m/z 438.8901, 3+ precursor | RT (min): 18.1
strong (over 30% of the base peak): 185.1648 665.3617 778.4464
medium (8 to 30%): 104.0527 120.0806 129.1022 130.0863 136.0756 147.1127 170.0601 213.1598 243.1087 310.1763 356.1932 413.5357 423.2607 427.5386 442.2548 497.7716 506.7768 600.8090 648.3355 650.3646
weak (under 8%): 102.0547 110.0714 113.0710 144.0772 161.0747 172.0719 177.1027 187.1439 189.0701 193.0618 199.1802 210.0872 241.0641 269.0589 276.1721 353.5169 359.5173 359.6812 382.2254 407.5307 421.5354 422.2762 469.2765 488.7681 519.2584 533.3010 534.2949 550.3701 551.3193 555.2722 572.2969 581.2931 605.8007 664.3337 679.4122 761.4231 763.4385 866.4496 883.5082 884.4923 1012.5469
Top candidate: NGMEGFEKFKK
Confidence in the match: very high
Runners-up: none
PTMs: none
Precursor mass error: +3.5 ppm
Intensity explained: 28%
Cleavages seen: 8 of 10
Organism: Cellulophaga lytica
Order taken from the database: G5-F6, F9-K10
Peaks accounted for: 102.0547 [imm(E)], 104.0527 [imm(M)], 120.0806 [imm(F)], 129.1022 [y1-H2O], 130.0863 [y1-NH3], 144.0772 [a2], 147.1127 [y1], 172.0719 [b2], 422.2762 [y3], 442.2548 [y7^2], 497.7716 [y8-H2O^2], 506.7768 [y8^2], 550.3701 [y4], 572.2969 [y9^2], 600.8090 [y10^2], 679.4122 [y5], 883.5082 [y7], 1012.5469 [y8]
Likely interfering peptide: VLNQIYK, 2+, precursor 439.26. Ions: 213.1598 [b2], 310.1763 [y2], 423.2607 [y3], 551.3193 [y4], 665.3617 [y5], 778.4464 [y6]

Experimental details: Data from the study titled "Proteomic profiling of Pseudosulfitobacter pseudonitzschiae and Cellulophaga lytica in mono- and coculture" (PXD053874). The study covers Cellulophaga lytica and Pseudosulfitobacter pseudonitzschiae. Sample details: material: cells from agar colonies; medium: RMAR agar (1.2% agar). Digestion enzyme: trypsin. Instrument and fragmentation method: Orbitrap Exploris 480, HCD.